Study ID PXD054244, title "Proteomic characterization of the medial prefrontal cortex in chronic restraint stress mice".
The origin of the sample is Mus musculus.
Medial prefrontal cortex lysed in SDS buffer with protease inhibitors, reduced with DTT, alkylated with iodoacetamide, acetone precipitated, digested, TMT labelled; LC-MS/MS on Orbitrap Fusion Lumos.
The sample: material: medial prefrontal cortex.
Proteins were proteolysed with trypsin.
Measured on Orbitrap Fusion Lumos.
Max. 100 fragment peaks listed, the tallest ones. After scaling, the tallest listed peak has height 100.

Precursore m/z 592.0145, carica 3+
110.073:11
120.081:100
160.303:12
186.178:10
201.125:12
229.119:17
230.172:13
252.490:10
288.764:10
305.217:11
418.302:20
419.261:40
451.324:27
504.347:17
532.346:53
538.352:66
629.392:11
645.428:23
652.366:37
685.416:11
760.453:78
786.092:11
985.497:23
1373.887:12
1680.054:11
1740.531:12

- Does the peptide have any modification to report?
  Yes, it is modified: a TMTpro tag on the N-terminus and a TMTpro tag on K10.

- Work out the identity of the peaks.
  451.324 → y1 +K[+304.2071]
538.352 → y2 +S
685.416 → y3 +F
419.261 → b1 +[+304.2071]-N
532.346 → b2 +L
645.428 → b3 +L
760.453 → b4 +D
504.347 → a2
201.125 → internal LD-CO
229.119 → internal LD
120.081 → immonium F
305.217 → whole tag

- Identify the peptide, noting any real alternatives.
  1. [+304.2071]-NLLDLDTFSK[+304.2071], probability 99%

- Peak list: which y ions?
  y1, y2 and y3.